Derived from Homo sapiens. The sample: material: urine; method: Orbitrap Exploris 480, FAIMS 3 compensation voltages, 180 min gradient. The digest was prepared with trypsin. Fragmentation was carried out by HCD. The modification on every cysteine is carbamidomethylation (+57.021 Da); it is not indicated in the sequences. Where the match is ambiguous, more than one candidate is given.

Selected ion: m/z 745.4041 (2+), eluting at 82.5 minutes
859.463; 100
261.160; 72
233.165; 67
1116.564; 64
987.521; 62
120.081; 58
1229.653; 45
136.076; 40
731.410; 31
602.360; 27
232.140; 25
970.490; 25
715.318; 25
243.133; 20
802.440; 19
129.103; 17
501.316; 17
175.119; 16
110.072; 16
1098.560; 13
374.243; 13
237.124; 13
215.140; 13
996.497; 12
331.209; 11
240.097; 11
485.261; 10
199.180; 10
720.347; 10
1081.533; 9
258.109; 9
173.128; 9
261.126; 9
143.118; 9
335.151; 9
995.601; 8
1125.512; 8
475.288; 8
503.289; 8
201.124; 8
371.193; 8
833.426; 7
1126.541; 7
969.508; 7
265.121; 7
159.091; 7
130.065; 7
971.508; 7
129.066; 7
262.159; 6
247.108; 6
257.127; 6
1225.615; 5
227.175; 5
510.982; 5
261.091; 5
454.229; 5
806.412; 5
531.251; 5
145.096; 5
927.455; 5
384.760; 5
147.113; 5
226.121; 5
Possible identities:
1. FLLEQGAETGLVGR (near certain, 99%)
Mods: none | Calculated monoisotopic mass: 1488.7936 Da | Mass error: +0.0 ppm | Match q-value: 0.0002 | Source protein: Protocadherin gamma-C3 (PCDHGC3, Q9UN70) | Residues: 495-508 | Measured neutral mass: 1488.794 Da | Order not shown by the fragments: F1-L2, G10-L11
Assignments: [(859.463, "y9"), (261.160, "b2"), (233.165, "a2"), (1116.564, "y11"), (987.521, "y10"), (120.081, "Imm-F"), (1229.653, "y12"), (731.410, "y7"), (602.360, "y6"), (232.140, "y2"), (970.490, "y10-NH3"), (243.133, "internal LE"), (802.440, "y8"), (501.316, "y5"), (175.119, "y1"), (1098.560, "y11-H2O"), (374.243, "b3"), (215.140, "internal LE-CO"), (331.209, "y3"), (240.097, "internal EQ-H2O"), (485.261, "y10-H2O++"), (199.180, "internal LL-CO"), (258.109, "internal EQ"), (475.288, "a4"), (503.289, "b4"), (371.193, "internal LEQ"), (969.508, "y10-H2O"), (129.066, "internal GA"), (257.127, "internal QGA"), (227.175, "internal LL")]